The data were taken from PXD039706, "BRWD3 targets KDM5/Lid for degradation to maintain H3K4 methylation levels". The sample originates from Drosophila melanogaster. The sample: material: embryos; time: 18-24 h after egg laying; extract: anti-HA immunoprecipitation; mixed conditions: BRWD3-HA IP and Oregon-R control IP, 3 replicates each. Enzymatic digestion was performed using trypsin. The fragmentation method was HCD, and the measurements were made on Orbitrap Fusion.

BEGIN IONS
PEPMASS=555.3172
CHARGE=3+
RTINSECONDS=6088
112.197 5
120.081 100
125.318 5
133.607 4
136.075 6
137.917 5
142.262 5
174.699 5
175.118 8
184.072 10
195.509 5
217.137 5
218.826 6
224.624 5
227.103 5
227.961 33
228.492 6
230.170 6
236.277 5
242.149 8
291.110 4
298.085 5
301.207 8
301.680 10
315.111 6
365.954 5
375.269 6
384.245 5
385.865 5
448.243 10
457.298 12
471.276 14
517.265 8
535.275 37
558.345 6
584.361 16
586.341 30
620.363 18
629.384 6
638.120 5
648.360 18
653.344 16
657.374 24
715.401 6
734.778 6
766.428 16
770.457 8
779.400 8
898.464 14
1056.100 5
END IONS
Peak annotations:
175.118,y1+ +R
653.344,y5+
766.428,y6+ +L
457.298,b2+ +[TMT6plex]-LN
586.341,b3+ +E
657.374,b4+ +A
770.457,b5+ +L
558.345,a3+
629.384,a4+
120.081,immonium F
230.170,tag ion
Call: [TMT6plex]-LNEALQLFMLSR
Posterior probability: 0.99
Also possible: none
PTMs: a TMT 6/10/11-plex tag on the N-terminus
Formula: C72[13C]4H127N18[15N]O20S
Theoretical neutral mass: 1662.9330 Da
Backbone bonds with an ion: 7 of 11
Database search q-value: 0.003
Observed mass: 1662.930 Da